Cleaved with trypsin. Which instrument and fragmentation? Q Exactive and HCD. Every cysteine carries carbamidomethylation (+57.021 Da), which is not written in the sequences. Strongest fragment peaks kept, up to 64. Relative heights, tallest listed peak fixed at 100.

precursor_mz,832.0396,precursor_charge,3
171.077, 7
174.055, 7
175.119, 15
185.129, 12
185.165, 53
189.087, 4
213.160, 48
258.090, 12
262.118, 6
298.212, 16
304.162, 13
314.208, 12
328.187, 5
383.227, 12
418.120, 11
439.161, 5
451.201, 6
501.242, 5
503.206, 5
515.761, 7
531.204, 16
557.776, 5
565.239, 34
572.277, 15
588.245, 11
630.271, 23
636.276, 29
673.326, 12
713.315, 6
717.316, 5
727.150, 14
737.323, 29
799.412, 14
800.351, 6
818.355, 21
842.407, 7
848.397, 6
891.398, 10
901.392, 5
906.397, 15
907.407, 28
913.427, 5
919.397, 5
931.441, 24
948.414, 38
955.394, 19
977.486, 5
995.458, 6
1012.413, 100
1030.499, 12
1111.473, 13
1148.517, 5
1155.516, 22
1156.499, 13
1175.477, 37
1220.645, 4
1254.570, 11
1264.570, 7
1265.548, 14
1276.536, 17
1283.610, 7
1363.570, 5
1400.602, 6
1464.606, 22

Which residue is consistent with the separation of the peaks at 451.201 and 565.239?
Observed difference: 114.038. Matching residue: asparagine (N). Residue mass: 114.043.

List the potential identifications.
LVTSPCCIVTSTYGW(+31.99)TANM(+15.99)ER - 90%

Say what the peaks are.
175.12: y(1), 304.16: y(2), 451.20: y(3), 565.24: y(4), 636.28: y(5), 737.32: y(6), 955.39: y(7), 1012.41: y(8), 1175.48: y(9), 588.25: y(9)^2, 1276.54: y(10), 1363.57: y(11), 1464.61: y(12), 213.16: b(2), 314.21: b(3), 818.36: b(7), 931.44: b(8), 1030.50: b(9), 501.24: y(4)-CH4SO, 572.28: y(5)-CH4SO, 673.33: y(6)-CH4SO, 891.40: y(7)-CH4SO, 948.41: y(8)-CH4SO, 1400.60: y(12)-CH4SO, 383.23: b(4)-H2O, 800.35: b(7)-H2O, 913.43: b(8)-H2O, 185.17: a(2), 171.08: internal-TS-H2O, 189.09: internal-TS, 258.09: internal-PC, 418.12: internal-PCC, 439.16: internal-YGW(+31.99), 531.20: internal-PCCI, 630.27: internal-PCCIV

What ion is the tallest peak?
The peak at m/z 1012.413 is the ion y(8), which here means the last 8 residues (GWTANMER), charge 1+.